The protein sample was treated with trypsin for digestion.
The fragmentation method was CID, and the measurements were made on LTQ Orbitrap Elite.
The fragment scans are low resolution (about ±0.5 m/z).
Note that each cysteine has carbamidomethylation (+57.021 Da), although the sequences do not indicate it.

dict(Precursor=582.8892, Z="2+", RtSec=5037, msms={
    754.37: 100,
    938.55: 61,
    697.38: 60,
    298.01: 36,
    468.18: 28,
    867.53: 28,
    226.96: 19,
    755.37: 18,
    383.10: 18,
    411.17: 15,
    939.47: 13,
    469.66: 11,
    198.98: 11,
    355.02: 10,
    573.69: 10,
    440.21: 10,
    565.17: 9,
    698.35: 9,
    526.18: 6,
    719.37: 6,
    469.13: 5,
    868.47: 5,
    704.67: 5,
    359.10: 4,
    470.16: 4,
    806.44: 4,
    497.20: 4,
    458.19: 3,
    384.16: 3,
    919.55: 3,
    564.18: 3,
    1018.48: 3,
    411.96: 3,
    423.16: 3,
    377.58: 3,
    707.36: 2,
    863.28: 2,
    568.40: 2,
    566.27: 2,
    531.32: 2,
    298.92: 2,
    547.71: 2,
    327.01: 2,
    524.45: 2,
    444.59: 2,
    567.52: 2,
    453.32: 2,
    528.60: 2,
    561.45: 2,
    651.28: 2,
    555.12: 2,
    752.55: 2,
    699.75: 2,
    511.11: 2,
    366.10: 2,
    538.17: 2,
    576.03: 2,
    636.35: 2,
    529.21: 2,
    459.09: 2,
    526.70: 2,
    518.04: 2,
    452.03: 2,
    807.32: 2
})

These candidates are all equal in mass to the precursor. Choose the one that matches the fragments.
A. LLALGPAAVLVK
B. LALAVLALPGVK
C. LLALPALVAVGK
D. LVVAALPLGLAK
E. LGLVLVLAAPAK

A, LLALGPAAVLVK. The b and y ions that match come to 20 for A, 7 for B, 10 for C, 4 for D and 3 for E.

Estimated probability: 0.99
Ion assignments: 359.10: y_3 | 458.19: y_4 | 697.38: y_7 | 754.37: y_8 | 377.58: y_8++ | 867.53: y_9 | 938.55: y_10 | 469.66: y_10++ | 526.18: y_11++ | 226.96: b_2 | 298.01: b_3 | 411.17: b_4 | 468.18: b_5 | 565.17: b_6 | 707.36: b_8 | 806.44: b_9 | 919.55: b_10 | 1018.48: b_11 | 198.98: a_2 | 383.10: a_4 | 440.21: a_5 or y_4-H2O | 573.69: parent-H2O++ | 469.13: b_5 isotope | 566.27: b_6 isotope | 698.35: y_7 isotope | 755.37: y_8 isotope | 807.32: b_9 isotope | 868.47: y_9 isotope | 939.47: y_10 isotope